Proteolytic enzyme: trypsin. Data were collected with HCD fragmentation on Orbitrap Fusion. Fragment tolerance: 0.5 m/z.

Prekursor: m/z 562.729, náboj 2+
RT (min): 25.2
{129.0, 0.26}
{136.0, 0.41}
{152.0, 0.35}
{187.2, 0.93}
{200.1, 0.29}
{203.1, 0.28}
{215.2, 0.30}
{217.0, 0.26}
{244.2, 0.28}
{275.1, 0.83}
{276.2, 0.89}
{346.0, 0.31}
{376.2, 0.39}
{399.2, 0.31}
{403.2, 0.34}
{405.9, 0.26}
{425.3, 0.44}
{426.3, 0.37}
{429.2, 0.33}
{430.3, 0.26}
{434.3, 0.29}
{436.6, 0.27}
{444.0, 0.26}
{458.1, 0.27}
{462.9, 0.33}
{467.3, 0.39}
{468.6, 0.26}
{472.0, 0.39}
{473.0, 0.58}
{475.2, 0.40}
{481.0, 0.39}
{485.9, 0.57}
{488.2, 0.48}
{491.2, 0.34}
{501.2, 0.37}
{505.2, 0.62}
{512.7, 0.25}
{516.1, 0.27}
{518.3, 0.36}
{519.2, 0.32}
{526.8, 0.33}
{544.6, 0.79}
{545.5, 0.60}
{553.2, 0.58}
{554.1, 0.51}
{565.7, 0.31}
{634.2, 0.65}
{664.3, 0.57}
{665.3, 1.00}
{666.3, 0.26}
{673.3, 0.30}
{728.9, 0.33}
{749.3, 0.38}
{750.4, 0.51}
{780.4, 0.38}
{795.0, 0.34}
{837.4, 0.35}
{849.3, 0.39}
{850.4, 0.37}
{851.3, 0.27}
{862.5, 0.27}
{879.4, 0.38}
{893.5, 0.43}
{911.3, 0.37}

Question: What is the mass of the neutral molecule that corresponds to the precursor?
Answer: 1123.443 Da, found by subtracting 1.00728 from the m/z and multiplying the difference by 2.

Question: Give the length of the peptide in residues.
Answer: 9 residues in total.

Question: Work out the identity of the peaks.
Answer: 276.2 -> y2 +TR, 505.2 -> y4 +ND, 634.2 -> y5 +E, 749.3 -> y6 +D, 850.4 -> y7 +T, 275.1 -> b2 +[Gln->pyro-Glu]-QY, 376.2 -> b3 +T, 491.2 -> b4 +D, 849.3 -> b7 +END, 244.2 -> y4-H2O(2+), 136.0 -> imm. Y

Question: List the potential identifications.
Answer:
#1 [Gln->pyro-Glu]-QYTDENDTR (95%)

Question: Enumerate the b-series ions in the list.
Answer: b2, b3, b4 and b7.

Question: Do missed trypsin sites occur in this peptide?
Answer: No missed sites.

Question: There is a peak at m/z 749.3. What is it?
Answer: Identity of m/z 749.3: y6 - the last 6 residues (DENDTR), charge 1+.